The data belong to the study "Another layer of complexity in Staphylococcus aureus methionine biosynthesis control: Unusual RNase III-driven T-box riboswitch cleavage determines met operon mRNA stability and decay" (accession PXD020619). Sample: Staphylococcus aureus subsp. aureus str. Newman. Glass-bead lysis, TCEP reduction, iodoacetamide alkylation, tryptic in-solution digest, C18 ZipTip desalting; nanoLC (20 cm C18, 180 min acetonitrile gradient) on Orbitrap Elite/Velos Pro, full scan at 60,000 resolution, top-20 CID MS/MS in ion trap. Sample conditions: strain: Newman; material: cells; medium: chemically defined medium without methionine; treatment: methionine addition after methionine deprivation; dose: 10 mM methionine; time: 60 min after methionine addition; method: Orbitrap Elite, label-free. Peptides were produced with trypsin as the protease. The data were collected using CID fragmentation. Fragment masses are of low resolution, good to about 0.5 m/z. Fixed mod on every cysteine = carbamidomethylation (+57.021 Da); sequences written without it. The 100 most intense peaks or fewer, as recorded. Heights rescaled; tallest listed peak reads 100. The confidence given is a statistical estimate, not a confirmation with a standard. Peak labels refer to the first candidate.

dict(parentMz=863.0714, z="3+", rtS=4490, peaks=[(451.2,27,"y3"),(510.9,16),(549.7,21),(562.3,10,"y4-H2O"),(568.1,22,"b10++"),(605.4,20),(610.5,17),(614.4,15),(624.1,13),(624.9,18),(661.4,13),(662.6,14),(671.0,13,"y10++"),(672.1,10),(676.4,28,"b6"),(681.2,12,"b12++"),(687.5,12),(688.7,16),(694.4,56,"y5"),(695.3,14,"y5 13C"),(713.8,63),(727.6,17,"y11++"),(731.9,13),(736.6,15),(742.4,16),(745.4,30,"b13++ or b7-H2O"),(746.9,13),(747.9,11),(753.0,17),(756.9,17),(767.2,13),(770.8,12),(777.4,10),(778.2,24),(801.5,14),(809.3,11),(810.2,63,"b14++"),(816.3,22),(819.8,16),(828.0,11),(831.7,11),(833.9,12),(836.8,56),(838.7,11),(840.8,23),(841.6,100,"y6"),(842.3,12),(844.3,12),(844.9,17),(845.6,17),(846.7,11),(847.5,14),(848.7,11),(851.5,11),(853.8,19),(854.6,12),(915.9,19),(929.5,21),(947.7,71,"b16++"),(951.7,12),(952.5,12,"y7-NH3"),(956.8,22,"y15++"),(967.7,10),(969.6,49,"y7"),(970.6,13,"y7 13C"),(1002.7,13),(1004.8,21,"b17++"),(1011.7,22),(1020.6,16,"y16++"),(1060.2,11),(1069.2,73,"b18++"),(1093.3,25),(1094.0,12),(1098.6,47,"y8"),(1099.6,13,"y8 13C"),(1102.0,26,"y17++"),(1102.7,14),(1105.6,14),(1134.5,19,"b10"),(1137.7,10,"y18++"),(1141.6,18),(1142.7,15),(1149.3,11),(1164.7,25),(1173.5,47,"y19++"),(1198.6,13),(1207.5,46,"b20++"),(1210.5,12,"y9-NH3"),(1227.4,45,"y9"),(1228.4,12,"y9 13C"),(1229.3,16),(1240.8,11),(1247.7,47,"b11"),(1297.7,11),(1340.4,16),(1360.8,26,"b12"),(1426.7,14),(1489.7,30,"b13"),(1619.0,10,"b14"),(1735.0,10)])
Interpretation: IEAAYQSQKDILEEQM(ox)NEFER
Probability: 0.99
Elemental formula: C110H171N29O41S
Monoisotopic mass: 2586.1908 Da
Error: +0.6 ppm
Explained intensity: 50%
Protein: Protein translocase subunit SecA 1 (secA1, A6QF62)
Protein positions: 696-716
Organism: Staphylococcus aureus
Precursor neutral mass: 2586.192 Da